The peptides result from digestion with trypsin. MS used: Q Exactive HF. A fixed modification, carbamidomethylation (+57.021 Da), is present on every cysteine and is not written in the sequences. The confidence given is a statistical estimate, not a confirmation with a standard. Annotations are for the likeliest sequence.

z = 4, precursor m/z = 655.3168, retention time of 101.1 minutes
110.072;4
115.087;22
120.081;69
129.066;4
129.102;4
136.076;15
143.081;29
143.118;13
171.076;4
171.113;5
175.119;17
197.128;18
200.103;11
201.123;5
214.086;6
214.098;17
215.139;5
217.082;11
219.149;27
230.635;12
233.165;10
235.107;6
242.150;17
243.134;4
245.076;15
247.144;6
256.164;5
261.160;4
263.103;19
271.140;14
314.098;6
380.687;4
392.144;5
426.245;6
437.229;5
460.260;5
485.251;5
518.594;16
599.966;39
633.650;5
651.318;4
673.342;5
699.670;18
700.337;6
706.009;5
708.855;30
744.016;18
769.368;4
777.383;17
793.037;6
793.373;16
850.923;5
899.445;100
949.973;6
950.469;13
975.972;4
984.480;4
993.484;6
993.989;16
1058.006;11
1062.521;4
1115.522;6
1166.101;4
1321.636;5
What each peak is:
175.119: y1 +R
460.260: y3 +RE
230.635: y3^2
380.687: y6^2 +AND
437.229: y7^2 +L
673.342: y11^2
708.855: y12^2 +A
777.383: y13^2 +H
518.594: y13^3
850.923: y14^2 +F
899.445: y15^2 +P
599.966: y15^3
949.973: y16^2 +T
633.650: y16^3
993.484: y17^2 +S
1058.006: y18^2 +E
1115.522: y19^2 +D
744.016: y19^3
793.037: y20^3 +F
143.081: b2 +AA
242.150: b3 +V
984.480: y8-18
700.337: y12-17^2
115.087: a2
143.118: int AV-28
171.113: int AV
197.128: int TL-18
215.139: int TL
217.082: int ES
219.149: int VF-28
235.107: int FD-28
243.134: int LE
245.076: int DE
247.144: int VF
263.103: int FD
392.144: int FDE
110.072: imm. H
120.081: imm. F
793.373: y20^3 isotope
950.469: y16^2 isotope
Candidate: AAVFDESTPFHATLEELANDRER, confident, 99%
Modifications: none | Elemental formula: C113H172N32O40 | Calculated monoisotopic mass: 2617.2409 Da | Cleavages seen: 15 of 22 | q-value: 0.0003 | Precursor neutral mass: 2617.238 Da